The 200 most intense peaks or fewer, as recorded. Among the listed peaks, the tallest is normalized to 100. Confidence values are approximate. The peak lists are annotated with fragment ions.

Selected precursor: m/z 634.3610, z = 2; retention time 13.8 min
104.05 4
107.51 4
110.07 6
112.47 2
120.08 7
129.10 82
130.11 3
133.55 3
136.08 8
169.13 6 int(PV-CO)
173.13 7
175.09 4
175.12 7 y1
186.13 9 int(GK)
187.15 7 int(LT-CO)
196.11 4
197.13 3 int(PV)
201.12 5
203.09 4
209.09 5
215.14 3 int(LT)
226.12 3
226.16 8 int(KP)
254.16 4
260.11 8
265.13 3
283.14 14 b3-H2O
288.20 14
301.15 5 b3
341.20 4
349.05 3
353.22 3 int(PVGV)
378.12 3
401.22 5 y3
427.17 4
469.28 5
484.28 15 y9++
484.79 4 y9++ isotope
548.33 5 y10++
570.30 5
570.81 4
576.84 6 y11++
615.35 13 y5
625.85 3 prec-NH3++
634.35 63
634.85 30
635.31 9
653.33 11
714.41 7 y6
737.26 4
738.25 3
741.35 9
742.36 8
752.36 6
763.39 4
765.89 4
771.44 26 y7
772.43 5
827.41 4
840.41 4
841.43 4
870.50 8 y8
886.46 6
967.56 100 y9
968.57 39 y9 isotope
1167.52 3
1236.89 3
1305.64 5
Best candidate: DGKPVGVLTPER
Chance of being right: 99%
Modifications: none
Elemental formula: C55H94N16O18
Monoisotopic mass: 1266.6932 Da
Explained intensity: 43%
Cleavages seen: 9 of 11
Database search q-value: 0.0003

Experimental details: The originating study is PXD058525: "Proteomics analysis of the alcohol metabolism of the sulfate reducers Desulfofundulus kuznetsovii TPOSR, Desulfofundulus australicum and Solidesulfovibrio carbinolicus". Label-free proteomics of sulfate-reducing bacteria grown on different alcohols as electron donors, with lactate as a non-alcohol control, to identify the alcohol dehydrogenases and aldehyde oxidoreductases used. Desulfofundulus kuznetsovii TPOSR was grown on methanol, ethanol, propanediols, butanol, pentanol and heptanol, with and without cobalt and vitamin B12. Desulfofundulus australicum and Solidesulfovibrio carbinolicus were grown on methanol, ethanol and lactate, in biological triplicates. Proteolytic enzyme: trypsin. Which instrument and fragmentation? Orbitrap Exploris 480 and HCD.